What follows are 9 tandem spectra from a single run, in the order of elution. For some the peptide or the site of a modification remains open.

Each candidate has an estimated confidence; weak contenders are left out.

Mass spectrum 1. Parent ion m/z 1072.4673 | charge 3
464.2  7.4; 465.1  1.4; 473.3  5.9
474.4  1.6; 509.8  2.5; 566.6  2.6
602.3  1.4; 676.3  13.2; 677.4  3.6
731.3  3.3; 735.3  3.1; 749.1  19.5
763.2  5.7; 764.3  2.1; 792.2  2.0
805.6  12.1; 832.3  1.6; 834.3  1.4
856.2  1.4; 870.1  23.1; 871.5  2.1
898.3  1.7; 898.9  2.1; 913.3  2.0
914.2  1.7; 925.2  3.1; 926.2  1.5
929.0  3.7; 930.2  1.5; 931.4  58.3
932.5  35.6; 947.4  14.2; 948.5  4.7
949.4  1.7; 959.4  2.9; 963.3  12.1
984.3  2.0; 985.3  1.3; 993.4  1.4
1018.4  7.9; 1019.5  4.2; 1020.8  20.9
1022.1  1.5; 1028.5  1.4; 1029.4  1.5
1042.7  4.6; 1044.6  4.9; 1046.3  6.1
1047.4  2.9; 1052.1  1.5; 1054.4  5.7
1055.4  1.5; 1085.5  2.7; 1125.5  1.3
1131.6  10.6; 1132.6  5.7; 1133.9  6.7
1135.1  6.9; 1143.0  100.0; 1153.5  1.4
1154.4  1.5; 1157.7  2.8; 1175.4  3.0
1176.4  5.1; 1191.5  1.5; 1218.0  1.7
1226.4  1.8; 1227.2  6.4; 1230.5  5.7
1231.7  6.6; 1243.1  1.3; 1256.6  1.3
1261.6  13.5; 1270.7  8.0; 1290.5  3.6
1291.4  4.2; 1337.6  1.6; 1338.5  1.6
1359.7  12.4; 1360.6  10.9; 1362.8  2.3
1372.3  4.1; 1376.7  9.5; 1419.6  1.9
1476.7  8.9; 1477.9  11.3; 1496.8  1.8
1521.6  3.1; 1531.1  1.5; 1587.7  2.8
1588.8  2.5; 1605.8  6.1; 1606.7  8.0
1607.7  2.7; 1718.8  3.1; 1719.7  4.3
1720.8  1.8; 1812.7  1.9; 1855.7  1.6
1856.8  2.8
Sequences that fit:
  (tmt)-AGDEETDAIVEHLEGEDEDPASPDC(cam)ER as its M+1 isotope (prob. 99%)
Explained intensity: 68%
Neutral mass: 3214.380 Da (M+1 peak)
Fragment annotation: y3 = 464.2, y5 = 676.3, y6 = 763.2, y8 = 931.4, y9 = 1046.3, y10 = 1175.4, y11 = 1290.5, y13 = 1476.7, y15 = 1718.8, y16 = 1855.7, y18²⁺ = 1042.7, b3 = 473.3, b5 = 731.3, b7 = 947.4, b8 = 1018.4, b9 = 1131.6, b10 = 1230.5, b11 = 1359.7, b12²⁺ = 749.1, b13²⁺ = 805.6, b14²⁺ = 870.1, b16²⁺ = 963.3, b17²⁺ = 1020.8, b19²⁺ = 1143.0, y8-H2O = 913.3, y3 13C = 465.1, b3 13C = 474.4, y5 13C = 677.4, y6 13C = 764.3, y8 13C = 932.5, b7 13C = 948.5, b8 13C = 1019.5, y9 13C = 1047.4, b9 13C = 1132.6, b11 13C = 1360.6

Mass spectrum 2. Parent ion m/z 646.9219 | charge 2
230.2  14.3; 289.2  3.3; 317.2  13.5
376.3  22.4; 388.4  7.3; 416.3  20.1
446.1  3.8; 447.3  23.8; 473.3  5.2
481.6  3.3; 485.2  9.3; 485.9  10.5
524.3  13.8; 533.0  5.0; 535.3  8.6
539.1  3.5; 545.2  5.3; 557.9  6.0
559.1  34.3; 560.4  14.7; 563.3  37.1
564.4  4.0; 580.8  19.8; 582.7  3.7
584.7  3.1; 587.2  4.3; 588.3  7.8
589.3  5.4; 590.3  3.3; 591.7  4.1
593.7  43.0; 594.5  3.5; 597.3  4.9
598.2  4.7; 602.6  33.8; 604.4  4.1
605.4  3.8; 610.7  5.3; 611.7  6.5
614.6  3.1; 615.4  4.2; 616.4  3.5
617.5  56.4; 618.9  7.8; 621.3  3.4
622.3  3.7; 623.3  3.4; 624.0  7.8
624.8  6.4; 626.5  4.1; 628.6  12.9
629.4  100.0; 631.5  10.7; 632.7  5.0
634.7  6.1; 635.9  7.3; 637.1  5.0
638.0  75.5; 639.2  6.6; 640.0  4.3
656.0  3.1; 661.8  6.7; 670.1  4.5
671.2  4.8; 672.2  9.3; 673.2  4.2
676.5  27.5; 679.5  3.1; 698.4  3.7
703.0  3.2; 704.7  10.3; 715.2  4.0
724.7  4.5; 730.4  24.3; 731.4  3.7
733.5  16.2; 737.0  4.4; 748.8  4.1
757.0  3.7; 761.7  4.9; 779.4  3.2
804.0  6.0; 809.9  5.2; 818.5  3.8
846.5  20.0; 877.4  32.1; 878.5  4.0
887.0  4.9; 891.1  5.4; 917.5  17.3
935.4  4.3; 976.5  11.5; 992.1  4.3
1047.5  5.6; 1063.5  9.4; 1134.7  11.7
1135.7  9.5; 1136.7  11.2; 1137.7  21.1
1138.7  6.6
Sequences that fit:
  (tmt)-SVFLGLAK(tmt) (prob. 99%)
Explained intensity: 40%
Neutral mass: 1291.829 Da
Cleavage: one end was not made by the enzyme
Fragment annotation: y1 = 376.3, y2 = 447.3, y3 = 560.4, y4 = 617.5, y5 = 730.4, y6 = 877.4, y7 = 976.5, b1 = 317.2, b2 = 416.3, b3 = 563.3, b4 = 676.5, b5 = 733.5, b6 = 846.5, b7 = 917.5, a1 = 289.2, a2 = 388.4, a3 = 535.3, a6 = 818.5, precursor-H2O²⁺ = 638.0, b3 13C = 564.4, y5 13C = 731.4, y6 13C = 878.5

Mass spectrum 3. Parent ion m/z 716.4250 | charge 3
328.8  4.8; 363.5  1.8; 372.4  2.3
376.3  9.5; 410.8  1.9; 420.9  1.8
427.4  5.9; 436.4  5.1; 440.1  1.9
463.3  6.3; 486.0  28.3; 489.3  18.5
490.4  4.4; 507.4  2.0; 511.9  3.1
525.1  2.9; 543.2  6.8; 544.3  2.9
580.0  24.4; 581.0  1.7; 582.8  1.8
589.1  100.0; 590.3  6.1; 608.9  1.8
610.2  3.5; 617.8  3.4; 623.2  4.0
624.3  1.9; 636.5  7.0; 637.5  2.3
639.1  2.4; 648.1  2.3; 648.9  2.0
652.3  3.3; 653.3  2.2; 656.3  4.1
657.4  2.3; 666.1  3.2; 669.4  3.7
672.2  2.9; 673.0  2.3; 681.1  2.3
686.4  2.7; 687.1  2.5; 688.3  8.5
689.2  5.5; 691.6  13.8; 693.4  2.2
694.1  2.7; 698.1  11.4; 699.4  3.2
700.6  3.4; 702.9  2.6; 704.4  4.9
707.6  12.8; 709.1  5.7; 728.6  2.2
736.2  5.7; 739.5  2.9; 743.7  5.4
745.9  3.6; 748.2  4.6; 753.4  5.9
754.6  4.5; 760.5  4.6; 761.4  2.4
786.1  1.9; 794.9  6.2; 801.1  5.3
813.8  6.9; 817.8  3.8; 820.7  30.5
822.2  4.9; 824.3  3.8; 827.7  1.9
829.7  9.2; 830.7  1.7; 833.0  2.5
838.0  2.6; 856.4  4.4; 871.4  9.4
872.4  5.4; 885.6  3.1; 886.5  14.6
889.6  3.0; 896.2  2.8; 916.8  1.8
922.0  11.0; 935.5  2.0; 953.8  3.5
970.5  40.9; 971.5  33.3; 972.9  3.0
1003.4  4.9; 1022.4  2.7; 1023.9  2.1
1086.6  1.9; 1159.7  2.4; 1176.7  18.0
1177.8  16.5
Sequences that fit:
  (tmt)-EALLSQVPGPTATYIK(tmt) as its M+1 isotope (prob. 99%)
Explained intensity: 47%
Neutral mass: 2146.253 Da (M+1 peak)
Fragment annotation: y1 = 376.3, y2 = 489.3, y3 = 652.3, y4 = 753.4, y9 = 1176.7, y9²⁺ = 589.1, y12²⁺ = 745.9, b3 = 543.2, b4 = 656.3, b6 = 871.4, b7 = 970.5, b7²⁺ = 486.0, b14²⁺ = 829.7, b12-H2O²⁺ = 688.3, b14-H2O²⁺ = 820.7, y2 13C = 490.4, b3 13C = 544.3, b4 13C = 657.4, b6 13C = 872.4, y9 13C = 1177.8

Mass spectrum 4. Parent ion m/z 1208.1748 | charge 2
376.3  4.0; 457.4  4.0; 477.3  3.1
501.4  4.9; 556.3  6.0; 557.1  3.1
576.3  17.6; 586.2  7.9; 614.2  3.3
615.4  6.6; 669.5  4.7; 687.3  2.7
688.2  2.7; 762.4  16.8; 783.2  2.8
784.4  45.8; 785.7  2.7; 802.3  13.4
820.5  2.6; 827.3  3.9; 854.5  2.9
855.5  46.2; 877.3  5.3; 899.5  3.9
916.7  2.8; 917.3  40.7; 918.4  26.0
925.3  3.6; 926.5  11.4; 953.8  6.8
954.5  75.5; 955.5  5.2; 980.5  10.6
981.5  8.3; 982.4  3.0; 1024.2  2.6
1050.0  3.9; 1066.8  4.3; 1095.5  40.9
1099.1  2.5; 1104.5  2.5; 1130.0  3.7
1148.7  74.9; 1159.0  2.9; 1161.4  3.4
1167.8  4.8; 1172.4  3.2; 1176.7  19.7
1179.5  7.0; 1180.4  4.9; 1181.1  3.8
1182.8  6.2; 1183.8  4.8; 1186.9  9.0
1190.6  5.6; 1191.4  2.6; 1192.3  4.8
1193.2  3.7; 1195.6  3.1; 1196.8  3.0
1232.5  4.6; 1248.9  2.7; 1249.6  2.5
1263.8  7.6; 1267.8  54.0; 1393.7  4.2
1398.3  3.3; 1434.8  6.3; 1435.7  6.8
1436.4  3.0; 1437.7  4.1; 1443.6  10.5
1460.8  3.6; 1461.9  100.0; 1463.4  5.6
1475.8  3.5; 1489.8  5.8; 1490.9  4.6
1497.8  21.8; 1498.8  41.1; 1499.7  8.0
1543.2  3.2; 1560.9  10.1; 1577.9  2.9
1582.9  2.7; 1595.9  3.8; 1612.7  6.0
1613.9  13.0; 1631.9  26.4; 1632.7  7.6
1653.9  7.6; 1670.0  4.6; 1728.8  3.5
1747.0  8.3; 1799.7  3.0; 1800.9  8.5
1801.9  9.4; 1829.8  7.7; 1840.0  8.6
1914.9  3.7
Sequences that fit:
  (tmt)-VQVLDAVPTN(deam)GLTDADVTK(tmt) (prob. 99%)
Explained intensity: 53%
Neutral mass: 2414.335 Da
Fragment annotation: y1 = 376.3, y2 = 477.3, y3 = 576.3, y5 = 762.4, y9 = 1148.7, y10 = 1263.8, y12 = 1461.9, y13 = 1560.9, y14 = 1631.9, y15 = 1747.0, y17²⁺ = 980.5, b2 = 457.4, b3 = 556.3, b4 = 669.5, b5 = 784.4, b6 = 855.5, b7 = 954.5, b10 = 1267.8, b14 = 1653.9, b16 = 1840.0, y14-H2O = 1613.9, a7 = 926.5, b7 13C = 955.5, y14 13C = 1632.7

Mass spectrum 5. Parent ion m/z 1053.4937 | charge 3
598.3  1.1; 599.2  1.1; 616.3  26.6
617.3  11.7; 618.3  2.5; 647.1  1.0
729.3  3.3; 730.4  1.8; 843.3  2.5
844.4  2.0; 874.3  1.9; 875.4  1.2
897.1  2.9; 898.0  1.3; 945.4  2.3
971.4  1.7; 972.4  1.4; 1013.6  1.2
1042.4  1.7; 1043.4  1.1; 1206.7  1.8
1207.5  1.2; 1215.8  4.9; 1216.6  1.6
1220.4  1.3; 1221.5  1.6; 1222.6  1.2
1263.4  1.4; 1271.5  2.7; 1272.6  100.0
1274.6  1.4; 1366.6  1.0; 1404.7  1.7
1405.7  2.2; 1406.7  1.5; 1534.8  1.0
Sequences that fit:
  (tmt)-GMEVDIASGMAIEQMC(cam)YAQNIPTQDR as its M+1 isotope (prob. 75%)
  (tmt)-GMEVDIASGMAIEQMC(cam)YAQN(deam)IPTQDR (prob. 10%)
  other (prob. 15%)
Neutral mass: 3157.459 Da (M+1 peak)
Fragment annotation (best match): y5 = 616.3, y6 = 729.3, y7 = 843.3, b7 = 945.4, b15²⁺ = 897.1, b21²⁺ = 1271.5, y5 13C = 617.3, y6 13C = 730.4

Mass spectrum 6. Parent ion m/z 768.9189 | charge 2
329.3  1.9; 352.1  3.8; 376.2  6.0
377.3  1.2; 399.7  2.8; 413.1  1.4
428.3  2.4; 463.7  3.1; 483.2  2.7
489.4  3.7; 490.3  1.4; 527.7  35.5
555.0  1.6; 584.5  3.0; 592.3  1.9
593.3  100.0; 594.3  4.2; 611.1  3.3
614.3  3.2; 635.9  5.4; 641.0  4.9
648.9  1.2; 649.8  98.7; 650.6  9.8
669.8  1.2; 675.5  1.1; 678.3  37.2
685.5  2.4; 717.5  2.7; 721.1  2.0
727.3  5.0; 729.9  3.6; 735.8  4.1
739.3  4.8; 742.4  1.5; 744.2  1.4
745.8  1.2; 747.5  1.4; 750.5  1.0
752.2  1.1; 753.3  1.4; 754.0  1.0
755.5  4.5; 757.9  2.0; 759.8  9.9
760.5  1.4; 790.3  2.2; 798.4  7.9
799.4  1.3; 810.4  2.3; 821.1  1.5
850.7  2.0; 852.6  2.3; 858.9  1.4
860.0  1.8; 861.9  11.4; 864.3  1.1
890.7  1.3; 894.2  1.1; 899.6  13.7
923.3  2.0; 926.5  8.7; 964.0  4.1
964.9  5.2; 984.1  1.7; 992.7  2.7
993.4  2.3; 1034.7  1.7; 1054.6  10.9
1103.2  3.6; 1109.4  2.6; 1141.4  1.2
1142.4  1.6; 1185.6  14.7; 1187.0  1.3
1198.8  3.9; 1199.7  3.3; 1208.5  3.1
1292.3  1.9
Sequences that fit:
  (tmt)-VVGELAQQMIGY (prob. 90%)
Explained intensity: 36%
Neutral mass: 1535.823 Da
Cleavage: one end was not made by the enzyme
Fragment annotation: y3 = 352.1, y4 = 483.2, y5 = 611.1, y6 = 739.3, y7 = 810.4, y10 = 1109.4, b2 = 428.3, b4 = 614.3, b5 = 727.3, b6 = 798.4, b7 = 926.5, b8 = 1054.6, b9 = 1185.6, y5-H2O = 593.3, precursor-H2O²⁺ = 759.8, y5-H2O 13C = 594.3, b6 13C = 799.4

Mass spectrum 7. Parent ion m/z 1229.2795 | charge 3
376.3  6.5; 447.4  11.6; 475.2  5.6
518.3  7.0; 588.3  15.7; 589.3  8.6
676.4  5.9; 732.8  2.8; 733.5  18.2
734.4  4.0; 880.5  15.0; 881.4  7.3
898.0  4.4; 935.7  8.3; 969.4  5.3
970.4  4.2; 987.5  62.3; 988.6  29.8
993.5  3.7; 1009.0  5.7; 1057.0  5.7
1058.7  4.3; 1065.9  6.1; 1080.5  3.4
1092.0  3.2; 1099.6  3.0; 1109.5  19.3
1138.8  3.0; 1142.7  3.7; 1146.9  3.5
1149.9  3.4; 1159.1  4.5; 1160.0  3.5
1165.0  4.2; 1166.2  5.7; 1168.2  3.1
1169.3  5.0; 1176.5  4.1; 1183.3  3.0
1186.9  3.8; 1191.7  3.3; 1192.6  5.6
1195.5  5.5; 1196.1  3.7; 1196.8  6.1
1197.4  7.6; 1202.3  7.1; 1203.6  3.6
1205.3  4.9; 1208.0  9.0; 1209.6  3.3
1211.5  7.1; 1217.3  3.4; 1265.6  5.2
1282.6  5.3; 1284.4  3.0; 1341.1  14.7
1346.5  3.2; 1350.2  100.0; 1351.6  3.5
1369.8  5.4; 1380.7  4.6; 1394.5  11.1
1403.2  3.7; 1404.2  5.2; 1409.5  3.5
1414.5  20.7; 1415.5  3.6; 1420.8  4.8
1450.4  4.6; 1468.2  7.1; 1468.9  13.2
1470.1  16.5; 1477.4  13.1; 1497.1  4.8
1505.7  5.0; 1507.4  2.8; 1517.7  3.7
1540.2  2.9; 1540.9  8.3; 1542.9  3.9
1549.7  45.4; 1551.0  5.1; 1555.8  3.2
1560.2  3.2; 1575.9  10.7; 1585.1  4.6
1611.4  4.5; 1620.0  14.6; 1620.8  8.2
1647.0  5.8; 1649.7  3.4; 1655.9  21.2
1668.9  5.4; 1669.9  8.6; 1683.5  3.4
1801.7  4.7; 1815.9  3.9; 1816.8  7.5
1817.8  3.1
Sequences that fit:
  (tmt)-SASLPSSQPPTSVSLFGDEDEEDSLFGSAAAK(tmt) as its M+1 isotope (prob. 99%)
Explained intensity: 41%
Neutral mass: 3684.817 Da (M+1 peak)
Fragment annotation: y1 = 376.3, y2 = 447.4, y3 = 518.3, y4 = 589.3, y5 = 676.4, y6 = 733.5, y7 = 880.5, y8 = 993.5, y16²⁺ = 935.7, y17²⁺ = 1009.0, y19²⁺ = 1109.5, y28²⁺ = 1549.7, b3 = 475.2, b4 = 588.3, b8 = 987.5, b11 = 1282.6, b12 = 1369.8, b13 = 1468.9, b14 = 1555.8, b15 = 1668.9, b16 = 1815.9, b25²⁺ = 1403.2, b30²⁺ = 1620.0, y24-NH3²⁺ or y24-H2O²⁺ = 1341.1, y6 13C = 734.4, y7 13C = 881.4, b8 13C = 988.6

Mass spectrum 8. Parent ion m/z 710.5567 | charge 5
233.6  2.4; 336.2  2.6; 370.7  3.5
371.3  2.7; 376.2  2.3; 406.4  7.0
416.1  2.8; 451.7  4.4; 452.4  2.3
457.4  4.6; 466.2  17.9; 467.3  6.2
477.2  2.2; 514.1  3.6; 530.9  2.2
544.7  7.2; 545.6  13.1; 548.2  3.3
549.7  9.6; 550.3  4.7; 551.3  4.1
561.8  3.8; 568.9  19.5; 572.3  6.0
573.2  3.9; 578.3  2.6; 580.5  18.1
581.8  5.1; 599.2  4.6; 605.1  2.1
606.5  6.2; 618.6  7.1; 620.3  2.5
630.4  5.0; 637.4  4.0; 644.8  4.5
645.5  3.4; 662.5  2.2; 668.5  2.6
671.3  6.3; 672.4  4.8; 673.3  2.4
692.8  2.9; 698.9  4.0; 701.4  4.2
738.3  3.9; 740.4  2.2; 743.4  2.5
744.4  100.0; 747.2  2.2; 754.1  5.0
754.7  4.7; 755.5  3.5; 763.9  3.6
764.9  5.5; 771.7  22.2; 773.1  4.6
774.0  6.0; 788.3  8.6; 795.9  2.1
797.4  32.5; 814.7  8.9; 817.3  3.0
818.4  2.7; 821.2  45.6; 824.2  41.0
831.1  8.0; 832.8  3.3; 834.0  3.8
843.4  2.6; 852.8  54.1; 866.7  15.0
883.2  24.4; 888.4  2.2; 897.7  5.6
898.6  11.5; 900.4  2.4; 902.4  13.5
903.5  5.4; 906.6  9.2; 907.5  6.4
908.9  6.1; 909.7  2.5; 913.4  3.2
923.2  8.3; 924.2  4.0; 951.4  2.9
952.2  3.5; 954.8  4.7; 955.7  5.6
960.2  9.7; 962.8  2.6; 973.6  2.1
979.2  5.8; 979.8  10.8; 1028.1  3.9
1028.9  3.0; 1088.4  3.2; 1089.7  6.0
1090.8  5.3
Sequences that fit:
  (tmt)-GATLVC(cam)AWAEEGADALGPDGQLLHSDAFPPPR as its M+1 isotope (prob. 90%)
Explained intensity: 34%
Neutral mass: 3547.747 Da (M+1 peak)
Fragment annotation: y4 = 466.2, y15²⁺ = 824.2, y16²⁺ = 852.8, y23³⁺ = 797.4, y24³⁺ = 821.2, y26³⁺ = 906.6, b4 = 572.3, b5 = 671.3, b7 = 902.4, b8 = 1088.4, b16²⁺ = 923.2, y10²⁺ or y16³⁺ = 568.9, b14²⁺ or b6 = 831.1, y4 13C = 467.3, b7 13C = 903.5

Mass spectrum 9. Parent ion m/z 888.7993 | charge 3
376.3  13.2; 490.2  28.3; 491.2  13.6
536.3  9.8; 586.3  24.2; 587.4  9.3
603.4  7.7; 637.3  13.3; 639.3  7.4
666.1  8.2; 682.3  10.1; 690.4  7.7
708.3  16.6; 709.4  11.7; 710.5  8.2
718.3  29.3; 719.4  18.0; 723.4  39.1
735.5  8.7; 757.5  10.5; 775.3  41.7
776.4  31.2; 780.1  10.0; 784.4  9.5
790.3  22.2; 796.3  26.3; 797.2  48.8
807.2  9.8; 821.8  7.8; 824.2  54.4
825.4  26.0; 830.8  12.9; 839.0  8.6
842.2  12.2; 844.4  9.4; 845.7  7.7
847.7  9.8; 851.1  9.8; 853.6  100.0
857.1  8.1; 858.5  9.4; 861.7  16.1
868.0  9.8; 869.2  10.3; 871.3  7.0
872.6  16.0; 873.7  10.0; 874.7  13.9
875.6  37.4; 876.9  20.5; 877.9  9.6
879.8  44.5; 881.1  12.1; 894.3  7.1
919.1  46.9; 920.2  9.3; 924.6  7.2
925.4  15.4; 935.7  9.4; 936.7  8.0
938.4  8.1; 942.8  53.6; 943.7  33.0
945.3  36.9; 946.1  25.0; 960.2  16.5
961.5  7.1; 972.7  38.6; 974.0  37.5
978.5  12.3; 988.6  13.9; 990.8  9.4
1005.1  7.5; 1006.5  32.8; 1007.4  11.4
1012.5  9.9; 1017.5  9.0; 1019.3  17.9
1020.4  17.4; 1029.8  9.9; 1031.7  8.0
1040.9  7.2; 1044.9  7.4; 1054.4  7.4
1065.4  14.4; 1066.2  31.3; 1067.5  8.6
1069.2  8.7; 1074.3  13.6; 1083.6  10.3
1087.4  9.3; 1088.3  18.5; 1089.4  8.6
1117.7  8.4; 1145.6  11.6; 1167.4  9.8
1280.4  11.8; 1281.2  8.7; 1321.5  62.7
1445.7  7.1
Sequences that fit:
  (tmt)-LDYNN(deam)AVM(ox)YDFLALGDINK(tmt) (prob. 55%)
  (tmt)-LDYN(deam)NAVM(ox)YDFLALGDINK(tmt) (prob. 20%)
  (tmt)-LDYNNAVM(ox)YDFLALGDINK(tmt) as its M+1 isotope (prob. 10%)
  other (prob. 15%)
Neutral mass: 2663.376 Da
Fragment annotation (best match): y1 = 376.3, y2 = 490.2, y3 = 603.4, y4 = 718.3, y5 = 775.3, y13²⁺ = 872.6, b8 = 1167.4, b10 = 1445.7, b10²⁺ = 723.4, b11²⁺ = 797.2, b12²⁺ = 853.6, b14²⁺ = 945.3, b15²⁺ = 974.0, b16²⁺ = 1031.7, y3-NH3 = 586.3, y6-NH3 = 871.3, b13-H2O²⁺ = 879.8, y3-NH3 13C = 587.4

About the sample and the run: The specimen is from Mus musculus. Liver proteomes from male and female mice of 58 Collaborative Cross inbred strains were profiled to study genetic and sex regulation of protein abundance and map protein QTLs. Samples were multiplexed in twelve TMT11plex sets with a pooled reference channel, each fractionated before LC-MS/MS. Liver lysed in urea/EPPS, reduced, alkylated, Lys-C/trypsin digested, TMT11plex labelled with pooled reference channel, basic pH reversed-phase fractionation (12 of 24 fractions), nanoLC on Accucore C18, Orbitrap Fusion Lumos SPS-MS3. Sample conditions: material: liver; strain: Collaborative Cross inbred strains (mixed); mixed: 10 Collaborative Cross mice of both sexes plus pooled reference channel. Proteolytic enzyme: trypsin. Data were collected with CID fragmentation on Orbitrap Fusion Lumos. Expect fragment mass errors of up to 0.5 m/z.